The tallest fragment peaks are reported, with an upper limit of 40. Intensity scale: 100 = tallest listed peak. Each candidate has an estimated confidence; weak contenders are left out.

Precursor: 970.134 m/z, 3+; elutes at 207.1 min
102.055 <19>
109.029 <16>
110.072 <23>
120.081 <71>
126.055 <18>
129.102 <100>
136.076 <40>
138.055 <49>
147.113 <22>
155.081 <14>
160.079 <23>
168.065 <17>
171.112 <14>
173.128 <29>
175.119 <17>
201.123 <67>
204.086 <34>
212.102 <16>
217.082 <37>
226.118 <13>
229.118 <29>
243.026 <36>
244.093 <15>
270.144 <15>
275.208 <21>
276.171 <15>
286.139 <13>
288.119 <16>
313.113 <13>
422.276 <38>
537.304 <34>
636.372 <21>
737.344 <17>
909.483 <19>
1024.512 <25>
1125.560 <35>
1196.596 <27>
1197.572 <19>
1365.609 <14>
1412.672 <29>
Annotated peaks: 147.113 is y1 +K; 275.208 is y2 +K; 422.276 is y3 +F; 537.304 is y4 +D; 636.372 is y5 +V; 909.483 is y7 +C[+57.0215]L; 1024.512 is y8 +D; 1125.560 is y9 +T; 1196.596 is y10 +A; 1412.672 is y12 +SE; 229.118 is b2 +DL; 129.102 is y1-H2O; 737.344 is b7-H3PO4; 1365.609 is b12-H2O; 201.123 is a2; 217.082 is internal SE; 244.093 is internal NE; 276.171 is internal FK; 288.119 is internal SEA; 102.055 is imm(E); 120.081 is imm(F)
Shortlist:
#1 DLNES[+79.9663]PVKSFVSISEATDC[+57.0215]LVDFKK [85%]
Share of listed intensity explained: 61% | Backbone bonds with an ion: 11 of 24 | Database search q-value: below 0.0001 | Protein: BRCA1-A complex subunit RAP80 (UIMC1, Q96RL1) | Protein positions: 673-697 | Order taken from the database: D1-L2, N3-I13, S14-E15, C19-L20

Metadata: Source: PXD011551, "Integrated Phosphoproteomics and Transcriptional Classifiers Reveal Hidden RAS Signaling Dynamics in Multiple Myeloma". The sample analysed here came from Homo sapiens. Experimental condition: health: multiple myeloma; strain: AMO-1; extract: phosphopeptide enrichment (Fe3+-IMAC). The digestion used trypsin. MS2 spectra: HCD, acquired on Q Exactive Plus.